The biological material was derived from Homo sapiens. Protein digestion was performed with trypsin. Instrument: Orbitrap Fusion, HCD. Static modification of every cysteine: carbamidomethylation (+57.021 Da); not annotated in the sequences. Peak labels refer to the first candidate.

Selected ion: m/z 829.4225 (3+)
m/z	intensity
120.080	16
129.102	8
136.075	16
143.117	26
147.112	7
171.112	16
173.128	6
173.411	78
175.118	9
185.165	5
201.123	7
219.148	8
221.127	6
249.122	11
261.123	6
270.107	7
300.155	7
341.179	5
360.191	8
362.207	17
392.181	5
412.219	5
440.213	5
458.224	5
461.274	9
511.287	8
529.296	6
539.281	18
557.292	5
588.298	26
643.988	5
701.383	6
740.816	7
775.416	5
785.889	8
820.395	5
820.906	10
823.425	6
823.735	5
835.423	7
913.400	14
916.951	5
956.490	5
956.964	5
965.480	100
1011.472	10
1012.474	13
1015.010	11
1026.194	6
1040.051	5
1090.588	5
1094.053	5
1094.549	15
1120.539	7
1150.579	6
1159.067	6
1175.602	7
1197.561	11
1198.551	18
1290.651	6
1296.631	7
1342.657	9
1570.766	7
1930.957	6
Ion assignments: 120.080 = Imm-F, 129.102 = y1-H2O, 136.075 = Imm-Y, 143.117 = a2, 147.112 = y1, 171.112 = b2, 173.128 = int TV-CO, 201.123 = int TV, 261.123 = int PY, 300.155 = b3, 360.191 = int VPY, 440.213 = b5-H2O, 458.224 = b5, 529.296 = a6, 539.281 = b6-H2O, 557.292 = b6, 588.298 = y6, 701.383 = y7, 785.889 = y14^2, 823.735 = precursor-NH3^3, 835.423 = y15^2, 916.951 = y16^2, 956.964 = y17-NH3^2, 965.480 = y17^2, 1015.010 = y18^2, 1090.588 = y10, 1094.053 = y20^2, 1570.766 = y14
Interpretation: GIEGTVPYVTTDYNFKLPGASEK
Posterior probability: 0.99
PTMs: none | Elemental formula: C113H172N26O37 | Theoretical neutral mass: 2485.2377 Da | Precursor mass error: +3.2 ppm | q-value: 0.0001 | Source protein: Polynucleotide 5'-hydroxyl-kinase NOL9 (NOL9, Q5SY16) | Species: Homo sapiens | Observed mass: 2485.246 Da | Residues the ladder does not order: G1-I2, G4-T5, T10-Y13, N14-K16, P18-E22